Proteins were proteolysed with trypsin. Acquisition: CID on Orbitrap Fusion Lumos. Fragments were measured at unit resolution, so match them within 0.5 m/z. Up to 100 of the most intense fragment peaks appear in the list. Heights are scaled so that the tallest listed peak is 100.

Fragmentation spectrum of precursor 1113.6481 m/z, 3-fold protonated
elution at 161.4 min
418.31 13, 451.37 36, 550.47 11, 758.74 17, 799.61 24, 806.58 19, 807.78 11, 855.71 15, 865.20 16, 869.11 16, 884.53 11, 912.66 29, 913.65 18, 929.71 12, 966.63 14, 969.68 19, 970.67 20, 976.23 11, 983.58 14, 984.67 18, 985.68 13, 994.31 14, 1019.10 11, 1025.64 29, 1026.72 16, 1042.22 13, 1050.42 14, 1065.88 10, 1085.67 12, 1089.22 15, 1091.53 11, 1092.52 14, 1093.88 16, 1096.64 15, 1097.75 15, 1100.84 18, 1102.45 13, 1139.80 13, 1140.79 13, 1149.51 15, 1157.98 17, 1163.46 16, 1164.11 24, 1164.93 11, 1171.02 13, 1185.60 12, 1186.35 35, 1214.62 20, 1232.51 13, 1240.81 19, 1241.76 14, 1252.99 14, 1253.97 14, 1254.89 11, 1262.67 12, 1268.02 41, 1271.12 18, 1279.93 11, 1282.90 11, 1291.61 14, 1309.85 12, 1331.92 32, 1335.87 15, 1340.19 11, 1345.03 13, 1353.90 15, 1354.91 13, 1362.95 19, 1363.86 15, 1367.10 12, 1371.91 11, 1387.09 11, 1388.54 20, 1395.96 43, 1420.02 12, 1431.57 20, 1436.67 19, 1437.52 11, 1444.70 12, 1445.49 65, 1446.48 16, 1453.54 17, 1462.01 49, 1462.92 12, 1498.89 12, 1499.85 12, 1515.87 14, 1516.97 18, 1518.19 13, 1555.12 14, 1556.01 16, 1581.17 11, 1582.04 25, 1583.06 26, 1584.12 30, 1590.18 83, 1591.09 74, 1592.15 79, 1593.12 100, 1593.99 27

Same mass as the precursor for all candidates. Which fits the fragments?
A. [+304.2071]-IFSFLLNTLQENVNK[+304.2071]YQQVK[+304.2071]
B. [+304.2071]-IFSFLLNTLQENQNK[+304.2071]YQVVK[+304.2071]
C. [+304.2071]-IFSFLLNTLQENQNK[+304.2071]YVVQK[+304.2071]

Answer: A

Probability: 0.99
Labelled peaks: 451.37 [y1]; 550.47 [y2]; 806.58 [y4]; 969.68 [y5]; 1515.87 [y7]; 758.74 [y7++]; 865.20 [y9++]; 929.71 [y10++]; 1050.42 [y12++]; 1100.84 [y13++]; 1157.98 [y14++]; 418.31 [b1]; 799.61 [b4]; 912.66 [b5]; 1025.64 [b6]; 1139.80 [b7]; 1240.81 [b8]; 1353.90 [b9]; 913.65 [b5 iso1]; 1026.72 [b6 iso1]; 1241.76 [b8 iso1]; 1354.91 [b9 iso1]